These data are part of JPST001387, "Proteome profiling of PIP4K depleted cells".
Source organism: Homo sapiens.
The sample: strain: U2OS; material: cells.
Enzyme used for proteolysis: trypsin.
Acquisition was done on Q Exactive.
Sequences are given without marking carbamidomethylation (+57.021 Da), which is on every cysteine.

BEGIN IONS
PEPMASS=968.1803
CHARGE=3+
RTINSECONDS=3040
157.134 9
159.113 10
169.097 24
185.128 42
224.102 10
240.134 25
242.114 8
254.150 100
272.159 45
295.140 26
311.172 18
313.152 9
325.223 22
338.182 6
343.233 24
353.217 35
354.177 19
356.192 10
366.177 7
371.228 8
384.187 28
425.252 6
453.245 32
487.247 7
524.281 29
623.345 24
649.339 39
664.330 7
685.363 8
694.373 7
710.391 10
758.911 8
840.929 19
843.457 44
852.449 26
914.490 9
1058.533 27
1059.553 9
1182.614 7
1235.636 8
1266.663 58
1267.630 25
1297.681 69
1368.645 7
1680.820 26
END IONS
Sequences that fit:
  LASVPAGGAVAVSAAPGSAAPAAGSAPAAAEEKK [90%]
Mods: none
Calculated mass: 2901.5196 Da
Precursor error: -0.2 ppm
Matched intensity: 72%
Cleavages seen: 10 of 33
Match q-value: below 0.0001
Protein's organism: Homo sapiens
Measured neutral mass: 2901.519 Da
Fragment annotation: 338.182 y6(2+), 843.457 y8, 914.490 y9, 1058.533 y11, 1297.681 y14, 649.339 y14(2+), 840.929 y19(2+), 1182.614 y28(2+), 1266.663 y30(2+), 185.128 b2, 272.159 b3, 371.228 b4, 254.150 b3-H2O, 353.217 b4-H2O, 157.134 a2, 343.233 a4, 169.097 int(PA), 224.102 int(PGS-H2O), 240.134 int(AAP), 242.114 int(PGS), 311.172 int(AAPA), 313.152 int(APGS), 354.177 int(PAGGA), 384.187 int(PGSAA), 453.245 int(PAGGAV)